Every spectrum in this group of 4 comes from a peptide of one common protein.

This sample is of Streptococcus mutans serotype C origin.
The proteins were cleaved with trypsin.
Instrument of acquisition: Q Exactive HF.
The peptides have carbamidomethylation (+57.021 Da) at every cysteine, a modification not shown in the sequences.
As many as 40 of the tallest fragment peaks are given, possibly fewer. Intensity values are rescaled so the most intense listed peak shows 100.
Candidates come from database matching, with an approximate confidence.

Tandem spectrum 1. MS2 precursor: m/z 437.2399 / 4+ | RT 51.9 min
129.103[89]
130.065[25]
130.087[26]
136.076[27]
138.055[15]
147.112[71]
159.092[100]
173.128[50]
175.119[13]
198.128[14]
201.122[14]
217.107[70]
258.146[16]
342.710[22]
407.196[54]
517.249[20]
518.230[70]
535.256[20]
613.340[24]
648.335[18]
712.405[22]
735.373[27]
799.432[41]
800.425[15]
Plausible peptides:
#1 RKAQEVWLSLQMEK - 0.99
Fragment matches:
129.103[89] y1-H2O
130.065[25] unassigned
130.087[26] y1-NH3
136.076[27] unassigned
138.055[15] unassigned
147.112[71] y1
159.092[100] Imm-W
173.128[50] internal LS-CO
175.119[13] unassigned
198.128[14] unassigned
201.122[14] internal LS
217.107[70] unassigned
258.146[16] y2-H2O
342.710[22] unassigned
407.196[54] y3
517.249[20] y4-H2O
518.230[70] y4-NH3
535.256[20] y4
613.340[24] b5
648.335[18] y5
712.405[22] b6
735.373[27] y6
799.432[41] unassigned
800.425[15] b13++

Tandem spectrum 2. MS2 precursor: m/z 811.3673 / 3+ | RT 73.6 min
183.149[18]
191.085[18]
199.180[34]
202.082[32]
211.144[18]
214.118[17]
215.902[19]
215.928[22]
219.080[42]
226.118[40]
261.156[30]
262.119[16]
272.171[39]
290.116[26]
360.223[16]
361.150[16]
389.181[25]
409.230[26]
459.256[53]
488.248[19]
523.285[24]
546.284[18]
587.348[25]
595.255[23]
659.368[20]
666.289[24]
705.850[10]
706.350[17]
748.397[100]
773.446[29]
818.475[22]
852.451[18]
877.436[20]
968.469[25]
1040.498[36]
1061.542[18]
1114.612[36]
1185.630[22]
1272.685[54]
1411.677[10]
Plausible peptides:
#1 M[+15.9949]AAAYAAFSNGGTYYEPQYVNK - 0.99
Fragment matches:
183.149[18] unassigned
191.085[18] a2
199.180[34] unassigned
202.082[32] unassigned
211.144[18] unassigned
214.118[17] internal AAA
215.902[19] unassigned
215.928[22] unassigned
219.080[42] b2
226.118[40] b3-CH4SO
261.156[30] y2
262.119[16] a3
272.171[39] unassigned
290.116[26] b3
360.223[16] y3
361.150[16] b4
389.181[25] internal PQY
409.230[26] unassigned
459.256[53] unassigned
488.248[19] internal PQYV
523.285[24] y4
546.284[18] unassigned
587.348[25] unassigned
595.255[23] b6
659.368[20] unassigned
666.289[24] b7
705.850[10] unassigned
706.350[17] unassigned
748.397[100] y6
773.446[29] unassigned
818.475[22] unassigned
852.451[18] unassigned
877.436[20] y7
968.469[25] unassigned
1040.498[36] y8
1061.542[18] unassigned
1114.612[36] unassigned
1185.630[22] unassigned
1272.685[54] unassigned
1411.677[10] unassigned

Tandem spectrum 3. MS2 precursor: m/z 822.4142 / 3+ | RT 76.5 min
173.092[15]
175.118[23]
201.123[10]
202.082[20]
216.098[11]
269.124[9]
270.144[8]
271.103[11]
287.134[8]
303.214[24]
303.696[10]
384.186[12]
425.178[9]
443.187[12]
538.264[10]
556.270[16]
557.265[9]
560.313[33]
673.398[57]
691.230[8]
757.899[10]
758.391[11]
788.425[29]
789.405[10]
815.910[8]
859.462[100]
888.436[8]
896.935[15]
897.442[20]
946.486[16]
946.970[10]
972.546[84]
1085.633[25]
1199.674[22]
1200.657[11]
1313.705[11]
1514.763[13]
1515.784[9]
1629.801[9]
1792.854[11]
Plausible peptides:
#1 ATNSSLVYDSNNNLIADLGAEKR - 0.99
Fragment matches:
173.092[15] b2
175.118[23] y1
201.123[10] internal SL
202.082[20] internal NS
216.098[11] internal TN
269.124[9] b3-H2O
270.144[8] unassigned
271.103[11] unassigned
287.134[8] b3
303.214[24] y2
303.696[10] unassigned
384.186[12] unassigned
425.178[9] unassigned
443.187[12] b5-H2O
538.264[10] unassigned
556.270[16] b6-H2O
557.265[9] unassigned
560.313[33] y5
673.398[57] y6
691.230[8] unassigned
757.899[10] y14++
758.391[11] unassigned
788.425[29] y7
789.405[10] unassigned
815.910[8] unassigned
859.462[100] y8
888.436[8] y16-NH3++
896.935[15] y16++
897.442[20] y16++ 13C
946.486[16] y17++
946.970[10] unassigned
972.546[84] y9
1085.633[25] y10
1199.674[22] y11
1200.657[11] unassigned
1313.705[11] y12
1514.763[13] unassigned
1515.784[9] unassigned
1629.801[9] unassigned
1792.854[11] unassigned

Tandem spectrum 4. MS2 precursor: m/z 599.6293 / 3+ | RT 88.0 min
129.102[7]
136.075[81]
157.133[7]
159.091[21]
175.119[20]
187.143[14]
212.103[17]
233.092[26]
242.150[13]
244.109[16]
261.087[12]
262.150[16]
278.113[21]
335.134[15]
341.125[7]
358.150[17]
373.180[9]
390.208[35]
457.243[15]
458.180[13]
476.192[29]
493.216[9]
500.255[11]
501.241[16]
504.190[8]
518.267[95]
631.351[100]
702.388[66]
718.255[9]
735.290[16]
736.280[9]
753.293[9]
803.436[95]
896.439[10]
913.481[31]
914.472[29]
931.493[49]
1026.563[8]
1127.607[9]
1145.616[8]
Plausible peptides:
#1 YNGWMTIQTAIQQSR - 0.99
Fragment matches:
129.102[7] unassigned
136.075[81] Imm-Y
157.133[7] unassigned
159.091[21] Imm-W
175.119[20] y1
187.143[14] unassigned
212.103[17] unassigned
233.092[26] unassigned
242.150[13] internal IQ
244.109[16] internal GW
261.087[12] b2-NH3
262.150[16] y2
278.113[21] b2
335.134[15] b3
341.125[7] unassigned
358.150[17] internal NGW
373.180[9] y3-NH3
390.208[35] y3
457.243[15] y8-H2O++
458.180[13] unassigned
476.192[29] internal GWMT
493.216[9] unassigned
500.255[11] y4-H2O
501.241[16] y4-NH3
504.190[8] b4-NH3
518.267[95] y4
631.351[100] y5
702.388[66] y6
718.255[9] unassigned
735.290[16] b6-H2O
736.280[9] b6-NH3
753.293[9] b6
803.436[95] y7
896.439[10] unassigned
913.481[31] y8-H2O
914.472[29] y8-NH3
931.493[49] y8
1026.563[8] y9-H2O
1127.607[9] y10-H2O
1145.616[8] y10

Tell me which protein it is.
Penicillin-binding protein PBP1A (pbp1a, A0AAX1K0V0).

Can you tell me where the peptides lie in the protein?
ATNSSLVYDSNNNLIADLGAEKR (79-101), RKAQEVWLSLQMEK (176-189), YNGWMTIQTAIQQSR (445-459), MAAAYAAFSNGGTYYEPQYVNK (513-534).

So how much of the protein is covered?
74 of 743 residues, which is 10%.